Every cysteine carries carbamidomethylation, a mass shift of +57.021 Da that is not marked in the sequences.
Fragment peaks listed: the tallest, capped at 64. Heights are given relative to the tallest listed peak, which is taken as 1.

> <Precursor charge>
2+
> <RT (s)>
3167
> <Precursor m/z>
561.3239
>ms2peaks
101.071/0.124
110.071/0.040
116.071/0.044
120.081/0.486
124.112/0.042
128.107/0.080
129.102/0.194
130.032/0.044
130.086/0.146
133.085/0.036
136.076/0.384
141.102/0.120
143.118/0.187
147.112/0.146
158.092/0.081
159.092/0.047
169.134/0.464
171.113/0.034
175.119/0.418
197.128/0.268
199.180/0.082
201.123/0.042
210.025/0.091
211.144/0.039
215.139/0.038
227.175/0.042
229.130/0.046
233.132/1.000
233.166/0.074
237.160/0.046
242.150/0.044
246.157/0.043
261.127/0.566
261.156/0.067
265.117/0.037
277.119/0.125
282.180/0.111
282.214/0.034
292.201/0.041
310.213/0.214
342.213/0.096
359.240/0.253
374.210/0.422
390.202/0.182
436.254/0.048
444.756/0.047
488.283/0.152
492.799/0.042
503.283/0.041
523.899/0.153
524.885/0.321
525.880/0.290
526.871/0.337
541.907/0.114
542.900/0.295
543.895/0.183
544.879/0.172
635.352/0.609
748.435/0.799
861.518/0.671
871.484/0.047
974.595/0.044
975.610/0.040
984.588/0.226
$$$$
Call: M(ox)LLLFELAR
Match confidence: 99%
Modified residues: oxidation on M1 | Molecular formula: C52H88N12O13S | Theoretical neutral mass: 1120.6315 Da | Mass error: +1.6 ppm | Cleavages seen: 8 of 8 | From protein: Cilia- and flagella-associated protein 46 (CFAP46, Q8IYW2) | Location: 290-298 | Residues whose order the peaks leave open: none
Interpreted peaks:
| m/z | ion |
|---|---|
| 120.081 | F immonium |
| 158.092 | y1-NH3 |
| 175.119 | y1 |
| 197.128 | b2-CH4SO |
| 199.180 | internal LL-CO |
| 227.175 | internal LL |
| 229.130 | y2-NH3 |
| 233.132 | a2 |
| 246.157 | y2 |
| 261.127 | b2 |
| 277.119 | internal FE |
| 310.213 | b3-CH4SO |
| 342.213 | y3-NH3 |
| 359.240 | y3 |
| 374.210 | b3 |
| 390.202 | internal LFE |
| 488.283 | y4 |
| 503.283 | internal LLFE |
| 635.352 | y5 |
| 748.435 | y6 |
| 861.518 | y7 |
| 974.595 | y8 |

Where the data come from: This one is from Homo sapiens. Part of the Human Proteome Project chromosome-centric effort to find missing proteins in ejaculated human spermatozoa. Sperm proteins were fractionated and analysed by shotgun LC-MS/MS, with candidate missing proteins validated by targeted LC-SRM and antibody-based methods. Digestion was done with trypsin. Fragmentation used: HCD.